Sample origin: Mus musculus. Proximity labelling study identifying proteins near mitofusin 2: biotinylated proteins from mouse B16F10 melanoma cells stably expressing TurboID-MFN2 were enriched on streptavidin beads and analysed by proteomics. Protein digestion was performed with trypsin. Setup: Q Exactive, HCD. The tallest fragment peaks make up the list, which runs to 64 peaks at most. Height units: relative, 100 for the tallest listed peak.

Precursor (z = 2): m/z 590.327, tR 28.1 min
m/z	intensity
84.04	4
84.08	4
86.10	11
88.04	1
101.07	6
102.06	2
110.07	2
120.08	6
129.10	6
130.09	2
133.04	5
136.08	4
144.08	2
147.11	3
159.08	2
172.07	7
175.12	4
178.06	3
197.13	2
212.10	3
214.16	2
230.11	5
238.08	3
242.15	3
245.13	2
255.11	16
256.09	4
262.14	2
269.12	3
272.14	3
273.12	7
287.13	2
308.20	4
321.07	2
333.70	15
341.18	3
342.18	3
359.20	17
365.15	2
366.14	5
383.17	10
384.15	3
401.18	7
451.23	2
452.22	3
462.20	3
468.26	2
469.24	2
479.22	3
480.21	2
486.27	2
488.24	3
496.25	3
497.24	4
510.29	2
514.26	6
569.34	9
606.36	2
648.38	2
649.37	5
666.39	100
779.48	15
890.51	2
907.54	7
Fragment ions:
175.12: y1 +R
359.20: y3 +PS
569.34: y5 +PI
666.39: y6 +P
333.70: y6++
779.48: y7 +L
907.54: y8 +Q
172.07: b2 +NG
273.12: b3 +T
401.18: b4 +Q
514.26: b5 +L
342.18: y3-NH3
648.38: y6-H2O
649.37: y6-NH3
890.51: y8-NH3
255.11: b3-H2O
256.09: b3-NH3
383.17: b4-H2O
384.15: b4-NH3
496.25: b5-H2O
497.24: b5-NH3
144.08: a2
245.13: a3
159.08: internal GT
212.10: internal TQ-H2O
214.16: internal QL-CO
230.11: internal TQ
242.15: internal QL
269.12: internal GTQ-H2O
287.13: internal GTQ
308.20: internal LPP
84.04: imm Q-NH3
86.10: imm L/I
101.07: imm Q
Peptide: NGTQLPPIPSR (99%)
Chemical formula: C51H86N16O16
Calculated monoisotopic mass: 1178.6408 Da
Cleavages seen: 7 of 10
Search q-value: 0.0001
From protein: PTB domain-containing engulfment adapter protein 1 (Gulp1, Q8K2A1)
Organism: Mus musculus
Observed mass: 1178.639 Da
Order taken from the database: N1-G2, P7-I8, P9-S10